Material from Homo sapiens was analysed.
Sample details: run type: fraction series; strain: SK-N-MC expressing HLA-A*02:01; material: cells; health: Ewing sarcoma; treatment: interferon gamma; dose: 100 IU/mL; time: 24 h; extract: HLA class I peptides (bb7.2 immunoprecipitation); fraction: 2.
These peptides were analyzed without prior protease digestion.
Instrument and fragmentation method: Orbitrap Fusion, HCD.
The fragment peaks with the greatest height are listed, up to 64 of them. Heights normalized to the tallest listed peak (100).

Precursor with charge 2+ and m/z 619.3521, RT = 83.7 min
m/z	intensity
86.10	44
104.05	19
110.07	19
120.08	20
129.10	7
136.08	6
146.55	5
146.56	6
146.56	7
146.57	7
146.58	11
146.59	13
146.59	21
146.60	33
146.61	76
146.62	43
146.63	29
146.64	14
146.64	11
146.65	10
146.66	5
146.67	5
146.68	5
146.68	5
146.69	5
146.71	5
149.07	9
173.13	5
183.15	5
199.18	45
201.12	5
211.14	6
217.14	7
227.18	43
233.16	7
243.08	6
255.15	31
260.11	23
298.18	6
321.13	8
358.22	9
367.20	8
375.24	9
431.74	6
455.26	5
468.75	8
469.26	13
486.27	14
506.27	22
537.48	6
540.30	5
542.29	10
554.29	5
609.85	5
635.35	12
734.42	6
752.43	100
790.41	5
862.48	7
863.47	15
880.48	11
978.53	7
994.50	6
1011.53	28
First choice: LLMQPLSSIHV (secure, 99%)
Calculated monoisotopic mass: 1236.6900 Da | Backbone bonds with an ion: 6 of 10 | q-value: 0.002 | Organism: Homo sapiens
Assignments: y7 = 752.43 | a2 = 199.18 | L/I immonium = 86.10 | b2 = 227.18 | y2 = 255.15 | y9 = 1011.53 | internal MQ = 260.11 | y9++ = 506.27 | H immonium = 110.07 | M immonium = 104.05 | y8-NH3 = 863.47 | b4 = 486.27 | internal PLSSIH = 635.35 | y8 = 880.48 | y5 = 542.29 | b3 = 358.22 | y8-H2O = 862.48 | y7-H2O = 734.42 | internal PL = 211.14 | y8-H2O++ = 431.74 | y9-NH3 = 994.50 | internal PLS = 298.18 | internal PL-CO = 183.15 | y10-NH3++ = 554.29 | y4 = 455.26 | internal LS = 201.12 | internal LS-CO = 173.13